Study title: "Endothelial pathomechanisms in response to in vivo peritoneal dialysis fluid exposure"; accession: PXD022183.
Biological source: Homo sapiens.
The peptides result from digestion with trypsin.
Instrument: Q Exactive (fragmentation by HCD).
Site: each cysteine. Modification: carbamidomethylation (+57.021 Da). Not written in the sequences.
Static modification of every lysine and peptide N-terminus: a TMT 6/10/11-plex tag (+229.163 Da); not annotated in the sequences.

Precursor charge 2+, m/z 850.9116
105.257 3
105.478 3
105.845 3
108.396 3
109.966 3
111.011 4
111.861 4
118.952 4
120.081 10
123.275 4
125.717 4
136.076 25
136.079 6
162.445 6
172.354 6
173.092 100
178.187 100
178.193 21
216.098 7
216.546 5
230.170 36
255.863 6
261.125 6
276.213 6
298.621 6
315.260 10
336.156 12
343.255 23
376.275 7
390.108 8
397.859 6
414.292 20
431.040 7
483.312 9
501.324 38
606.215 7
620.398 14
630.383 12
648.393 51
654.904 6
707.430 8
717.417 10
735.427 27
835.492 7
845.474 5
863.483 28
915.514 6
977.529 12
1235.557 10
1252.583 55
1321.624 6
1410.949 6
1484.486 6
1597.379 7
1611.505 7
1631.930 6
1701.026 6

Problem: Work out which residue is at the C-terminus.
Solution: G = glycine.

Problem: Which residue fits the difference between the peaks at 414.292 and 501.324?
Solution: Difference 87.032, in line with serine (S) (residue mass 87.032).

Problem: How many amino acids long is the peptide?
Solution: It has 13 residues.

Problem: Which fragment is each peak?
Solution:
120.08	imm. F
136.08	imm. Y
173.09	y2
216.10	int. SQ
230.17	tag ion
261.13	int. YP
315.26	a1
336.16	y3
343.26	b1
390.11	int. NCD
414.29	b2
483.31	b3-H2O
501.32	b3
620.40	a4
630.38	b4-H2O
648.39	b4
707.43	a5
717.42	b5-H2O
735.43	b5
835.49	a6
845.47	b6-H2O
863.48	b6
977.53	b7
1235.56	b9-NH3
1252.58	b9

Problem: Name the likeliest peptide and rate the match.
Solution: IASFSQNCDIYPG
Certainty: 99%